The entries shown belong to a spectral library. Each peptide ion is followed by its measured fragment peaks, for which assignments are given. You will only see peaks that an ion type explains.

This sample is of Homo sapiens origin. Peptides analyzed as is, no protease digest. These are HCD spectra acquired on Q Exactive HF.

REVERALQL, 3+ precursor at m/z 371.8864
[84.045,499] immonium E-18
[86.097,999] immonium L/I
[101.072,163] immonium Q
[102.056,67] immonium E
[112.088,27] immonium R-17
[132.102,453] y1
[242.150,24] y2-18
[243.135,135] y2-17
[286.152,125] b2
[335.686,285] b5^2
[362.199,28] b6-18^2
[362.692,22] b6-17^2
[385.221,26] b3
[418.742,37] b7-18^2
[427.255,35] y4-17
[427.747,558] b7^2
[483.263,112] b8-17^2
[491.777,338] b8^2
[514.263,20] b4
[724.377,23] b6-17
Conf.: near certain

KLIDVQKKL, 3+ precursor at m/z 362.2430
[84.045,50] immonium Q-17
[84.082,999] immonium K-17
[86.097,680] immonium L/I
[88.040,41] immonium D
[101.072,27] immonium Q
[101.108,32] a1
[132.102,169] y1
[225.161,24] b2-17
[260.198,27] y2
[308.214,35] y5^2
[356.566,30] p-17^3
[388.293,20] y3
[422.270,23] y7^2
[453.273,30] b4-17
[470.298,24] b4
[478.811,20] y8^2
[499.323,15] y4-17
[730.449,32] y6
Conf.: near certain

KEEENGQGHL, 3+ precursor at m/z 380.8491
[84.045,999] immonium E-18
[84.082,978] immonium K-17
[86.097,550] immonium L/I
[87.056,350] immonium N
[101.072,98] immonium Q
[101.108,82] a1
[102.056,406] immonium E
[110.072,411] immonium H
[132.102,187] y1
[219.111,99] y4-17^2
[240.135,277] b2-18
[241.119,72] b2-17
[247.622,70] y5-17^2
[258.146,176] b2
[269.162,246] y2
[308.173,66] y3-18
[326.184,547] y3
[369.178,104] b3-18
[387.188,172] b3
[437.216,422] y4-17
[498.221,71] b4-18
[511.263,110] y5
[516.231,139] b4
[687.296,194] b6
Conf.: near certain

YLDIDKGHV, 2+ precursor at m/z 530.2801
[84.082,198] immonium K-17
[86.097,582] immonium L/I
[110.072,102] immonium H
[118.087,214] y1
[136.076,999] immonium Y
[249.161,610] a2
[255.146,91] y2
[277.156,107] b2
[312.168,88] y3
[392.181,76] b3
[440.264,99] y4
[448.747,66] y8^2
[555.291,86] y5
[668.375,74] y6
[765.392,33] y7-18
[783.402,250] y7
[896.487,37] y8
Conf.: near certain

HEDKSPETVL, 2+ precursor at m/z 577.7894
[84.045,162] immonium E-18
[84.082,999] immonium K-17
[86.097,388] immonium L/I
[102.056,73] immonium E
[110.072,908] immonium H
[132.103,133] y1
[231.171,141] y2
[239.115,98] a2
[267.110,251] b2
[328.152,71] int PET
[382.137,114] b3
[412.183,118] b7^2
[453.703,454] b8-18^2
[462.708,290] b8^2
[503.238,317] b9-18^2
[512.242,223] b9^2
[597.266,100] b5
[823.359,106] b7
[924.413,65] b8
Conf.: near certain

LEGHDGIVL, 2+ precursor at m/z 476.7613
[72.082,999] immonium V
[84.045,46] immonium E-18
[86.097,956] immonium L/I
[102.056,53] immonium E
[110.072,76] immonium H
[132.102,531] y1
[143.118,37] int GI-28
[159.077,20] int EG-28
[171.113,21] int GI
[187.072,17] int EG
[195.088,19] int GH
[215.140,53] a2
[231.171,147] y2
[243.135,36] b2
[310.116,33] int GHD
[367.138,19] int GHDG
[409.221,18] a4
[437.216,21] b4
[439.159,15] int EGHD
[552.243,32] b5
[581.270,35] a6
[591.254,35] b6-18
[609.265,174] b6
[694.354,118] a7
[704.340,42] b7-18
[722.349,268] b7
[793.422,18] a8
[821.419,42] b8
Conf.: near certain